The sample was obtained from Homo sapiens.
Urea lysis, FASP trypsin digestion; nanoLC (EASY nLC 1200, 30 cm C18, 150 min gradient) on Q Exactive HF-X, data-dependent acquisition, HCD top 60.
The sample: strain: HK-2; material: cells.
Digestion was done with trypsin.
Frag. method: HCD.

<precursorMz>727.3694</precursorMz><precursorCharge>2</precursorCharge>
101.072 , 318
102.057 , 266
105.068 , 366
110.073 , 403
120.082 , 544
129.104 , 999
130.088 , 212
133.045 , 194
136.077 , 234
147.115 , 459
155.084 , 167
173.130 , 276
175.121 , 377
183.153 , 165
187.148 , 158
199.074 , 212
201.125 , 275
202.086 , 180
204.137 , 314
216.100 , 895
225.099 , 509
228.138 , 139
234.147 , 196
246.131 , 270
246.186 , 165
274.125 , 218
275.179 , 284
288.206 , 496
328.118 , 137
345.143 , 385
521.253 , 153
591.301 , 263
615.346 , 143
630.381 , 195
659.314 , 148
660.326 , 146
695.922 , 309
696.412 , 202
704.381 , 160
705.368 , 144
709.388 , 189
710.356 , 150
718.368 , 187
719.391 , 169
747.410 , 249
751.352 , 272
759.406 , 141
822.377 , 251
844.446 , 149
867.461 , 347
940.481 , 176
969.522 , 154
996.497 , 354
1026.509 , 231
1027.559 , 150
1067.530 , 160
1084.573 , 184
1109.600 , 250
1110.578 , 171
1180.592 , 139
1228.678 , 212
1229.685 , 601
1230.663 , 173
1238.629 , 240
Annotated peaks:
* 147.12 = y1
* 246.19 = y2
* 591.30 = y5
* 704.38 = y6
* 867.46 = y7
* 996.50 = y8
* 1109.60 = y9
* 1238.63 = y10
* 216.10 = b2
* 345.14 = b3
* 129.10 = y1-H2O
* 130.09 = y1-NH3
* 199.07 = b2-NH3
* 328.12 = b3-NH3
* 718.37 = precursor-H2O++
* 101.07 = imm(Q)
* 102.06 = imm(E)
* 136.08 = imm(Y)
Candidate: SQELEYLTEDVK - near certain
Modified residues: none
Error: +17.8 ppm
Intensity explained: 36%
Bonds covered: 8 of 11
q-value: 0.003
Source protein: Nucleoprotein TPR (TPR, P12270)
Protein's organism: Homo sapiens
Neutral mass: 1452.724 Da
Specificity: one end was not made by the enzyme
Order not fixed by the main ion series: S1-Q2, T8-D10